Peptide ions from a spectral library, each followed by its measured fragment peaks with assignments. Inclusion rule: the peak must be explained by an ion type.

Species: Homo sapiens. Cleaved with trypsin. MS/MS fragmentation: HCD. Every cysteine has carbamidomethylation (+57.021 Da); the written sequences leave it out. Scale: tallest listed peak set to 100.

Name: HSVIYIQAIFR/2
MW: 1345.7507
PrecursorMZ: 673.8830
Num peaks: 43
110.071 100 imm(H)
120.081 12 imm(F)
136.076 9 imm(Y)
157.133 3 int AI-CO
159.113 3 int SV-CO
175.119 14 y1
185.128 3 int AI
187.108 3 int SV
197.103 10 a2
207.088 12 b2-H2O
225.098 91 b2
242.149 3 int IQ
296.171 2 a3
300.191 3 int SVI
305.160 5 y2-NH3
306.156 13 b3-H2O
313.188 4 int IQA
322.186 5 y2
324.166 29 b3
405.213 1 int YIQ
409.256 7 a4
418.243 3 y3-NH3
419.239 6 b4-H2O
435.270 3 y3
437.249 21 b4
456.751 1 b8++
476.248 4 int YIQA
506.309 8 y4
572.315 4 a5
582.301 4 b5-H2O
600.311 8 b5
617.345 3 y5-NH3
634.367 21 y5
664.877 65 p-H2O++
713.402 4 b6
747.450 30 y6
894.488 2 b8-H2O
910.513 69 y7
1007.568 1 b9-H2O
1023.597 74 y8
1122.667 69 y9
1191.691 4 y10-H2O
1209.698 70 y10
Match confidence: 0.99

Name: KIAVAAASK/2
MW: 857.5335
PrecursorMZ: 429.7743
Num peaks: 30
101.108 5 a1
129.102 100 y1-H2O
130.086 9 y1-NH3
147.113 12 y1
214.118 4 int AAA
214.191 4 a2
216.134 6 y2-H2O
224.175 6 b2-H2O
225.159 5 b2-NH3
234.145 23 y2
242.149 16 int AVA
242.186 4 b2
284.197 2 int IAV
287.170 1 y3-H2O
296.196 1 b3-NH3
301.149 3 int AAAS
305.181 16 y3
313.187 16 int AVAA
313.222 2 b3
355.236 3 int IAVA
376.218 13 y4
421.261 3 p-NH3++
447.255 18 y5
546.325 8 y6
554.366 1 b6
599.350 3 y7-H2O
617.361 44 y7
625.406 1 b7
712.438 1 b8
730.445 16 y8
Match confidence: 0.99

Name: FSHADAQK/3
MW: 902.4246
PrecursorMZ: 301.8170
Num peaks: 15
101.072 5 imm(Q)
110.072 31 imm(H)
120.082 100 imm(F)
129.103 41 y1-H2O
130.087 20 y1-NH3
147.113 23 y1
258.146 7 y2-NH3
275.173 4 y2
296.137 4 int SHA
335.171 12 y6++
346.211 4 y3
378.687 16 y7++
411.164 5 int SHAD
461.237 3 y4
532.274 15 y5
Match confidence: 0.99